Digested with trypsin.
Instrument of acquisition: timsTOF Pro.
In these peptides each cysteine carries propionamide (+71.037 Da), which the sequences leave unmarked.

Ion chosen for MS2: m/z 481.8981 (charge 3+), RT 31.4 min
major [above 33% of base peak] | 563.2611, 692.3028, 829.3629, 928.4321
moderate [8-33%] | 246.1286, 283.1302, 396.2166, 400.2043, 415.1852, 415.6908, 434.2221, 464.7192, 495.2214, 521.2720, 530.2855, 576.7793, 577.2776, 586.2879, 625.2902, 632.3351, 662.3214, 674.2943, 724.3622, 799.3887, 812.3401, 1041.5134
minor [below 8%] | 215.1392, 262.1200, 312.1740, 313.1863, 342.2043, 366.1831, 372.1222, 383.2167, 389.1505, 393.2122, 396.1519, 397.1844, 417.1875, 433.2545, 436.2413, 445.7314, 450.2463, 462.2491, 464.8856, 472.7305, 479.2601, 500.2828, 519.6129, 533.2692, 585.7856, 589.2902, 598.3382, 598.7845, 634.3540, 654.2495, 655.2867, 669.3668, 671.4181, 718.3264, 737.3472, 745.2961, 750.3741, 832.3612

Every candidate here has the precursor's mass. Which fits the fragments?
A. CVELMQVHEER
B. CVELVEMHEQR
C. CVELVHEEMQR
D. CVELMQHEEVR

C fits best.

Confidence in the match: near certain, 99%
Fragment matches: {"434.2221": "y3", "563.2611": "y4", "692.3028": "y5", "829.3629": "y6", "415.1852": "y6^2", "928.4321": "y7", "464.7192": "y7^2", "1041.5134": "y8", "585.7856": "y9^2", "417.1875": "y3-NH3", "674.2943": "y5-H2O", "812.3401": "y6-NH3", "576.7793": "y9-H2O^2", "246.1286": "a2", "342.2043": "int VEL", "389.1505": "int EMQ", "396.1519": "int HEE", "479.2601": "int ELVH", "495.2214": "int VHEE", "415.6908": "y6^2 isotope", "577.2776": "y9-H2O^2 isotope", "586.2879": "y9^2 isotope"}